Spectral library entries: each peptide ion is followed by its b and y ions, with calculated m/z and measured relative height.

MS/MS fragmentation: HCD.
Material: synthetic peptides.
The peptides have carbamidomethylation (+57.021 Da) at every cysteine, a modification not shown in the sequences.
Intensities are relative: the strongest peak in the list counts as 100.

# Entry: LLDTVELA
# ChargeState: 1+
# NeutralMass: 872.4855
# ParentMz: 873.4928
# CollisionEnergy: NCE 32
mass,relative abundance,assignment
203.139,8,y2
227.175,61,b2
342.202,100,b3
443.250,87,b4
542.318,32,b5
671.361,42,b6
END

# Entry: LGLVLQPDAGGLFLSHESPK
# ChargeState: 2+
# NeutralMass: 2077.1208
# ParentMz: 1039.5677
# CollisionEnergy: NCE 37
mass,relative abundance,assignment
147.113,5,y1
171.113,18,b2
244.166,12,y2
284.197,100,b3
331.198,17,y3
383.265,39,b4
460.240,7,y4
496.349,7,b5
586.309,2,y11^2+
597.299,24,y5
621.828,2,y12^2+
684.331,29,y6
727.867,3,y14^2+
797.415,14,y7
944.484,12,y8
1057.568,3,y9
1114.589,7,y10
1171.611,10,y11
1242.648,16,y12
1357.675,5,y13
1454.727,41,y14
1695.870,2,y16
END

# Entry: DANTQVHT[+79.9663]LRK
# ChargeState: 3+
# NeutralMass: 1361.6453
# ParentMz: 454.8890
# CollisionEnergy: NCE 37
mass,relative abundance,assignment
147.113,75,y1
187.071,100,b2
303.214,56,y2
416.298,82,y3
734.371,31,y5
END